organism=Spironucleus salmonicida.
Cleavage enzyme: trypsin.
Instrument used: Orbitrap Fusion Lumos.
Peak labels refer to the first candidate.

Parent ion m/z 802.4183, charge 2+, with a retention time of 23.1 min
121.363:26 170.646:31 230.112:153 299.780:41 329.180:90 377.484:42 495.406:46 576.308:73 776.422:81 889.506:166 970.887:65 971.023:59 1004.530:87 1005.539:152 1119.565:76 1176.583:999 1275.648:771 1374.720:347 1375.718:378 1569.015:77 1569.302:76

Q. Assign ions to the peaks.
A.
576.308 → y5
776.422 → y7 +TV
889.506 → y8 +L
1004.530 → y9 +D
1119.565 → y10 +D
1176.583 → y11 +G
1275.648 → y12 +V
1374.720 → y13 +V
230.112 → b2 +TQ
329.180 → b3 +V
1375.718 → y13 iso1

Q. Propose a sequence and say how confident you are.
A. TQVVGDDLTVSQVSR - firm

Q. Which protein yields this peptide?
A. phosphopyruvate hydratase (SS50377_18523, V6LEX0), residues 321 to 335.

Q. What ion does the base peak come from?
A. Assignment for m/z 1176.583: y11, i.e. the last 11 residues (GDDLTVSQVSR), charge 1+.

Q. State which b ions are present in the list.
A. b2 and b3.